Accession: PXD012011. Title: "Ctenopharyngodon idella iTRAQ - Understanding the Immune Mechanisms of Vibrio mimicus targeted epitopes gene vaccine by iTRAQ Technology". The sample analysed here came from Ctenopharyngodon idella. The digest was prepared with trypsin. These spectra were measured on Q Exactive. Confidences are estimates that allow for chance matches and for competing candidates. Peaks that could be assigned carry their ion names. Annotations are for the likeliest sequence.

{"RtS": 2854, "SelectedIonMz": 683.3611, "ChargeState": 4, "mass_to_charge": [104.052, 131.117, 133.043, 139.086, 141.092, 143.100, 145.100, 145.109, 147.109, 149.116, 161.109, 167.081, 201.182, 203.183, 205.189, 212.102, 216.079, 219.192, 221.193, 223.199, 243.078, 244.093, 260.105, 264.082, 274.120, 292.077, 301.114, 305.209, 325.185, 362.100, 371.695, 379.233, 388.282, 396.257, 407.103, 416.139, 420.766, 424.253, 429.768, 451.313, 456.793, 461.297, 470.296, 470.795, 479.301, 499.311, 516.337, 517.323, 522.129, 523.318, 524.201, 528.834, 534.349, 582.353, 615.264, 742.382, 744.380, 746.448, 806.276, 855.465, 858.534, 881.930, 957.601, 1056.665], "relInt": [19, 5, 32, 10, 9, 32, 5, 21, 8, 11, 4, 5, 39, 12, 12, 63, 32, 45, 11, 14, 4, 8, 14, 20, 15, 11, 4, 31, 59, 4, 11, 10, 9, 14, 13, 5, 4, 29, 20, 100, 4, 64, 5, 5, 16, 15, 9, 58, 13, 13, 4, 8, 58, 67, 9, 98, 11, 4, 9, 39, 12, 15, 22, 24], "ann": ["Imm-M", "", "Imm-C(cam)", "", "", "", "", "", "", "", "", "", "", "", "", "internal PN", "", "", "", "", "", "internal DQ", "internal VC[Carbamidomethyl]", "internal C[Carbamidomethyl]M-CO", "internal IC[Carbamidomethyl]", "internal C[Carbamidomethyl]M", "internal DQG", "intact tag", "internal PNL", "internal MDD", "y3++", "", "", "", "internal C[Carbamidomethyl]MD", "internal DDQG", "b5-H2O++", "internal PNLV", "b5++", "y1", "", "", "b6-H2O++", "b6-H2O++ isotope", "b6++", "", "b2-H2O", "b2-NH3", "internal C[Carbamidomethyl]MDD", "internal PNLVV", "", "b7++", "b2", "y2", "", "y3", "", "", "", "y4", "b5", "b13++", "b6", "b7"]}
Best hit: TK[iTRAQ8plex]PNLVVC[Carbamidomethyl]MDDQGLIC[Carbamidomethyl]MK[iTRAQ8plex] (prob. 0.99)
Modified residues: an iTRAQ 8-plex tag on K2, carbamidomethylation on C8, carbamidomethylation on C16 and an iTRAQ 8-plex tag on K18
Monoisotopic mass: 2729.4198 Da
Precursor mass error: -1.6 ppm
Share of listed intensity explained: 68%
Bonds covered: 9 of 17
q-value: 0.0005
Source protein: Fatty acid-binding protein adipocyte-type (A0A7M3THG9)
Protein positions: 37-54
Species: Ctenopharyngodon idella
Measured neutral mass: 2729.415 Da
Residues the ladder does not order: T1-K2, P3-L5, C8-G13